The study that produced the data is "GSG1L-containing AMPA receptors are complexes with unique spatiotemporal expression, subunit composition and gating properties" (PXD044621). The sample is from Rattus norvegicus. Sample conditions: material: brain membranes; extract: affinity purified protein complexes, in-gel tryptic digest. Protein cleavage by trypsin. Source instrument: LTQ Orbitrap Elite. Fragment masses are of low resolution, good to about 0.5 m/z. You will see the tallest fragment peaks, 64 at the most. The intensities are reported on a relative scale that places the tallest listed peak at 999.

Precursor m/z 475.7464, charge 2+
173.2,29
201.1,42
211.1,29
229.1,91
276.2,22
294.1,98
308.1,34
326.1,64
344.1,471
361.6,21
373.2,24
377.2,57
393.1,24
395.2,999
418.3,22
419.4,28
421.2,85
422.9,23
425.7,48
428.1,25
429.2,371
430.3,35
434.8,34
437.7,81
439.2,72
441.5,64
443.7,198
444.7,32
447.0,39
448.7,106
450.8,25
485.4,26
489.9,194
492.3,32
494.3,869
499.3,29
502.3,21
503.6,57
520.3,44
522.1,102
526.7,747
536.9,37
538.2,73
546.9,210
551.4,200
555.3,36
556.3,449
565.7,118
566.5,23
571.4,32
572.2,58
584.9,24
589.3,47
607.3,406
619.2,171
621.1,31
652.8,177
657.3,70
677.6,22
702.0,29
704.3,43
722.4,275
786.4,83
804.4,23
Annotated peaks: 201.1 a2, 211.1 b2-H2O, 229.1 b2, 276.2 y2-H2O, 294.1 y2, 326.1 b3-H2O, 344.1 b3, 377.2 y3-H2O, 395.2 y3, 439.2 b4-H2O, 494.3 y4, 538.2 b5-H2O, 556.3 b5, 589.3 y5-H2O, 607.3 y5, 657.3 b6, 704.3 y6-H2O, 722.4 y6, 786.4 b7-H2O, 804.4 b7
Peptide matches:
1) [Formyl]-SLDLVTM[Oxidation]K	0.80
2) S[Formyl]LDLVTM[Oxidation]K	0.10